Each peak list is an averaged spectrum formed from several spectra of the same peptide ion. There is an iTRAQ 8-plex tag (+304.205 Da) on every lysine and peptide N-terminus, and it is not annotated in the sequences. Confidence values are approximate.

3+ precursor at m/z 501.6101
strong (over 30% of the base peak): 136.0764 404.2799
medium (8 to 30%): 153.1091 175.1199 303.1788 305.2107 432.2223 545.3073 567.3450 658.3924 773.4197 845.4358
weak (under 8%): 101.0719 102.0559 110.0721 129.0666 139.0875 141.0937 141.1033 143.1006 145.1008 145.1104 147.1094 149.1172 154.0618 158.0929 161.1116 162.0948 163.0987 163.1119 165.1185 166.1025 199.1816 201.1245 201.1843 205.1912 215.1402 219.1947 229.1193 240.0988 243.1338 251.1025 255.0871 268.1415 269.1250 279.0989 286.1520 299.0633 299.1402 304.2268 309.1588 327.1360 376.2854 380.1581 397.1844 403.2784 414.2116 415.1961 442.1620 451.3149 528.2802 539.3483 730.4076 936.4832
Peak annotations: 101.0719 Q immonium | 102.0559 E immonium | 136.0764 Y immonium | 158.0929 y1-NH3 | 175.1199 y1 | 201.1245 internal DL-CO | 215.1402 internal LE-CO | 229.1193 internal DL | 243.1338 internal LE | 251.1025 internal YD-CO | 279.0989 internal YD | 286.1520 y2-NH3 | 299.1402 internal YY-CO | 303.1788 y2 | 305.2107 tag ion | 327.1360 internal YY | 376.2854 a1 | 404.2799 b1 | 414.2116 y3-H2O | 415.1961 y3-NH3 | 432.2223 y3 | 442.1620 internal YYD | 528.2802 y4-NH3 | 539.3483 a2 | 545.3073 y4 | 567.3450 b2 | 658.3924 y5 | 730.4076 b3 | 773.4197 y6 | 845.4358 b4 | 936.4832 y7
Candidates, best first: {"VYYDLLEQR": 0.99}
Modifications: only the fixed ones; Intensity explained: 79%; Bond coverage: 8 of 8; Protein's organism: Escherichia coli

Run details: The sample was prepared from Escherichia coli. Ions fragmented via HCD.